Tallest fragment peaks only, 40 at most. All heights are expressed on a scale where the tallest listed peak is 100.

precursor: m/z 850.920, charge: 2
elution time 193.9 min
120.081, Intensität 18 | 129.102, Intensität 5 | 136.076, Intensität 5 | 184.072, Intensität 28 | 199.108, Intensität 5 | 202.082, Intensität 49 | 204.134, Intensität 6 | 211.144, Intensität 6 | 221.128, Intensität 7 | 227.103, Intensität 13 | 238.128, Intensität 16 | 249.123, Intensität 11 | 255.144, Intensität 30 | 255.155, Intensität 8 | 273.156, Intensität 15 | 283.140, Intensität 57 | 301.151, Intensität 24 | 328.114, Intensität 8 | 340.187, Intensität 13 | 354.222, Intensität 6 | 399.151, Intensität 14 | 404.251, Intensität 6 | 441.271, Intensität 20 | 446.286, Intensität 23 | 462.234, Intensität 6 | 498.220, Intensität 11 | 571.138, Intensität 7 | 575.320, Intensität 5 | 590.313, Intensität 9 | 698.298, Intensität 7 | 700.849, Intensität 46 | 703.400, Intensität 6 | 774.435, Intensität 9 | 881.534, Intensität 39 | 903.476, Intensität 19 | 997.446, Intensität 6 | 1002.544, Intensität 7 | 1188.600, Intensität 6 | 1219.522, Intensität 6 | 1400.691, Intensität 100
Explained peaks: 204.134 is y2; 404.251 is y4; 590.313 is y6; 703.400 is y7; 774.435 is y8; 903.476 is y9; 1002.544 is y10; 1400.691 is y14; 700.849 is y14(2+); 202.082 is b2; 301.151 is b3; 129.102 is y1-H2O; 184.072 is b2-H2O; 283.140 is b3-H2O; 273.156 is a3; 328.114 is int(PDD); 399.151 is int(PDDA); 498.220 is int(PDDAV)
Peptide call: [Carbamyl]-GTVPDDAVEALADSLGK, 0.99
Mods: carbamylation on the N-terminus; Elemental formula: C71H117N19O29; Monoisotopic mass: 1699.8265 Da; Share of listed intensity explained: 61%; Bonds covered: 9 of 16; Source protein: Calpastatin (CAST, P20810); Protein positions: 427-443; Organism: Homo sapiens

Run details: Source species: Homo sapiens. Sample details: material: cells; strain: 143B.TK- and its rho0 derivative (mixed); method: SILAC labelling, Q Exactive; silac mix: rho0 cells versus parental 143B.TK- cells. Protein digestion was performed with trypsin. Ions fragmented via HCD.